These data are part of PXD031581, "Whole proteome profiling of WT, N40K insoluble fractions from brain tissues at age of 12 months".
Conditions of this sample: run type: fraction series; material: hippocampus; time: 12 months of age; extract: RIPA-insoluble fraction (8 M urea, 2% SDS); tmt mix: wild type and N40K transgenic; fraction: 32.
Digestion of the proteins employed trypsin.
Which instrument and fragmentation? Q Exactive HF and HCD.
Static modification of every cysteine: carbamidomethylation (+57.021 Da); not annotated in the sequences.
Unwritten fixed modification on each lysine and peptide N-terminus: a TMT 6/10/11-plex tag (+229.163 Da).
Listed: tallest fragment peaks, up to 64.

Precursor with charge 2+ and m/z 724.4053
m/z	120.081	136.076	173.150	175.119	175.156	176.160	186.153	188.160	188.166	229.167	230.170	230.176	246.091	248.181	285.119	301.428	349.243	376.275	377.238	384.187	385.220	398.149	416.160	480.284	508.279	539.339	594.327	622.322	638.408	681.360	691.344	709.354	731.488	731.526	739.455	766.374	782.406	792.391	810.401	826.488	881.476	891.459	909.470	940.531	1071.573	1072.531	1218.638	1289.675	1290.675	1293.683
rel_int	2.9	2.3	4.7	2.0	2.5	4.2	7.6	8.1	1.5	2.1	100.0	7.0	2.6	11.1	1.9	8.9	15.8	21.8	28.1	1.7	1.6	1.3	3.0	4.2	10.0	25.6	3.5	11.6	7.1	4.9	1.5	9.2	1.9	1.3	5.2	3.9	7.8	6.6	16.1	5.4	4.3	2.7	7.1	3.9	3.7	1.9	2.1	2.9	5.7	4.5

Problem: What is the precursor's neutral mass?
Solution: In daltons, 1446.796, from (m/z − 1.00728) × 2.

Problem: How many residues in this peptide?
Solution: It contains 8 residues.

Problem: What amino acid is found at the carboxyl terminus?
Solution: Lysine, i.e. K.

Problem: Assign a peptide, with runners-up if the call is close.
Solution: FMNSTVYK
Estimated probability: 0.99

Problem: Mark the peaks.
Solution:
| m/z | ion |
|---|---|
| 120.081 | Imm-F |
| 136.076 | Imm-Y |
| 230.170 | tag ion |
| 246.091 | internal-MN |
| 349.243 | a1 |
| 376.275 | y1 |
| 377.238 | b1 |
| 480.284 | a2 |
| 508.279 | b2 |
| 539.339 | y2 |
| 594.327 | a3 |
| 622.322 | b3 |
| 638.408 | y3 |
| 681.360 | a4 |
| 691.344 | b4-H2O |
| 709.354 | b4 |
| 739.455 | y4 |
| 782.406 | a5 |
| 792.391 | b5-H2O |
| 810.401 | b5 |
| 826.488 | y5 |
| 881.476 | a6 |
| 891.459 | b6-H2O |
| 909.470 | b6 |
| 940.531 | y6 |
| 1071.573 | y7 |
| 1072.531 | b7 |